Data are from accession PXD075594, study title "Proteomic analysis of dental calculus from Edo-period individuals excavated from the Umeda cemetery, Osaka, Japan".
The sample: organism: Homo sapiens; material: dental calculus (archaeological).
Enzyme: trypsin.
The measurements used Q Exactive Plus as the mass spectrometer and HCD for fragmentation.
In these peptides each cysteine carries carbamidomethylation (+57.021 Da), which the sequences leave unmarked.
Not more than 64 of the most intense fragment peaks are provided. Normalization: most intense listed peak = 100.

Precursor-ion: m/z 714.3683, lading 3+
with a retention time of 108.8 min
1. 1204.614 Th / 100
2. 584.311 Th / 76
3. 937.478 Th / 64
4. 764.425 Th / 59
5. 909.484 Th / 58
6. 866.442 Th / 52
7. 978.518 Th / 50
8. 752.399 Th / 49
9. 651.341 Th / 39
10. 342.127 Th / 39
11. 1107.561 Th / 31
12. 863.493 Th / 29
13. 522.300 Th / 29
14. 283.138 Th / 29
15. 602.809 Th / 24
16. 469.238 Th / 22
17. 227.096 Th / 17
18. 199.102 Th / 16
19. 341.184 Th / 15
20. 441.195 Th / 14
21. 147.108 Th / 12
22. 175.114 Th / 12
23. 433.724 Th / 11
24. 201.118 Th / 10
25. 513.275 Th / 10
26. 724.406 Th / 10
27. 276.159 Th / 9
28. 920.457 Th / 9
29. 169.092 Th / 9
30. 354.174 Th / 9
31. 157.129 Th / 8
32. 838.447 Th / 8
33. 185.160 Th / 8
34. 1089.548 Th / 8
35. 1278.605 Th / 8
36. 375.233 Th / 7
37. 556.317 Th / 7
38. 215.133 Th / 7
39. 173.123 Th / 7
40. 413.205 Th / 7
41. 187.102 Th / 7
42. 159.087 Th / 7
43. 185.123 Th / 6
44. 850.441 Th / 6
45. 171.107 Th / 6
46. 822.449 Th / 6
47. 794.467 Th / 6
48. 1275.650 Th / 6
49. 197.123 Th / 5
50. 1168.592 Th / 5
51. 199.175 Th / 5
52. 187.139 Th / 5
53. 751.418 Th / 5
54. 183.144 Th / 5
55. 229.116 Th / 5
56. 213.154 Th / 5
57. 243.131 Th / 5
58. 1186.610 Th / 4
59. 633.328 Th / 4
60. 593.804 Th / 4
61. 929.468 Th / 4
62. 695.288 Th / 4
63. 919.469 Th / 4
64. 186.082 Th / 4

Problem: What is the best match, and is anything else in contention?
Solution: DVRAAAPANAPEDVIEFVTR
Estimated probability: 99%
Other contenders: none

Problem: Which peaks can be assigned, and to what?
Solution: 1204.614 (y10) | 584.311 (b6) | 937.478 (b10) | 764.425 (y6) | 909.484 (a10) | 866.442 (b9) | 978.518 (y8) | 752.399 (b8) | 651.341 (y5) | 342.127 (internal-PED) | 1107.561 (y9) | 863.493 (y7) | 522.300 (y4) | 283.138 (internal-PAN) | 602.809 (y10^2+) | 469.238 (b10^2+) | 341.184 (b7^2+) | 441.195 (internal-PEDV) | 433.724 (b9^2+) | 513.275 (b5) | 724.406 (a8) | 920.457 (b10-17) | 354.174 (b3-17) | 838.447 (a9) | 1089.548 (y9-18) | 1278.605 (b13) | 375.233 (y3) | 556.317 (a6) | 1275.650 (y11) | 243.131 (internal-IE) | 1186.610 (y10-18) | 633.328 (y5-18) | 593.804 (y10-18^2+) | 919.469 (b10-18)

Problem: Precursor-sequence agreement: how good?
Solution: The error is -3.8 ppm relative to the theoretical m/z of 714.3710.

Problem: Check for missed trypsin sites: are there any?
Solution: The enzyme failed to cut after R3, giving a count of 1.

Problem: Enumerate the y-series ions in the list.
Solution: y3, y4, y5, y6, y7, y8, y9, y10 and y11.